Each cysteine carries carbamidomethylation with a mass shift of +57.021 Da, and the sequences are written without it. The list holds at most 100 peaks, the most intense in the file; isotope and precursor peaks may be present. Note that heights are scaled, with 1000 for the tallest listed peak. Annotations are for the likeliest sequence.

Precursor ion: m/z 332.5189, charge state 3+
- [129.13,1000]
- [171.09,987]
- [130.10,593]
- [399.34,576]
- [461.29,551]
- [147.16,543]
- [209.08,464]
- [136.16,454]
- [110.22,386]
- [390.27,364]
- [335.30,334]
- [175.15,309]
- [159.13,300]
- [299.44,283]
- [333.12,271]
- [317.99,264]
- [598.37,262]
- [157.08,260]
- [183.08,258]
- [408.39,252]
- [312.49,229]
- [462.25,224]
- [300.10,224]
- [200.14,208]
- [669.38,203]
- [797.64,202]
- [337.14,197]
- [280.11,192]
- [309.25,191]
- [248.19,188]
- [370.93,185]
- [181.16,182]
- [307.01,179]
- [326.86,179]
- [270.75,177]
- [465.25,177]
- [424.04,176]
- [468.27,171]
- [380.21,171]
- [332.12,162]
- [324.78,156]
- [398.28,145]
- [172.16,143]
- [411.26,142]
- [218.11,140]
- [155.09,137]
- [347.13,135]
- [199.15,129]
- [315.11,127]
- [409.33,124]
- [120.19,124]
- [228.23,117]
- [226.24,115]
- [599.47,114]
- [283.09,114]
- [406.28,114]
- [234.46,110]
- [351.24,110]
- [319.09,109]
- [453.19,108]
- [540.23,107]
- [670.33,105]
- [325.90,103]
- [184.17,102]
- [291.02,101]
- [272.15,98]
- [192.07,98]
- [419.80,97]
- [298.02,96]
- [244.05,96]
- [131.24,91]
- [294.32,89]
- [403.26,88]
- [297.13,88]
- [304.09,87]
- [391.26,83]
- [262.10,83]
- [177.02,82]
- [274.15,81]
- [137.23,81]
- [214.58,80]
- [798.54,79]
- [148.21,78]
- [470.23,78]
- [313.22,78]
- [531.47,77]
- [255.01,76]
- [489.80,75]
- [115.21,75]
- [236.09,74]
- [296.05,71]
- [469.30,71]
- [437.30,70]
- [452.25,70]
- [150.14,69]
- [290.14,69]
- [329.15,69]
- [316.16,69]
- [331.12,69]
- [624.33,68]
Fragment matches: 147.16 is y1 +K, 390.27 is y3 +GW, 461.29 is y4 +A, 598.37 is y5 +H, 669.38 is y6 +A, 335.30 is y6++, 370.93 is y7++ +A, 399.34 is y8++ +G, 199.15 is b2 +VV, 398.28 is b5 +GAA, 129.13 is y1-H2O, 181.16 is b2-H2O, 309.25 is b4-H2O, 171.09 is a2, 228.23 is a3, 110.22 is imm(H), 159.13 is imm(W), 391.26 is y3 M+1, 462.25 is y4 M+1, 599.47 is y5 M+1, 670.33 is y6 M+1
What it could be:
#1 VVGAAHAGWK, confident
PTMs: none | Calculated monoisotopic mass: 994.5348 Da | Mass error: +0.0 ppm | Cleavages seen: 7 of 9 | Measured neutral mass: 994.535 Da | Residues the ladder does not order: G8-W9

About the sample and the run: The sample analysed here came from Methylorubrum extorquens PA1. Proteins were digested with trypsin. Mass spectrometer Orbitrap Fusion, fragmentation HCD. Low-resolution MS/MS; allow 0.5 m/z on fragment masses.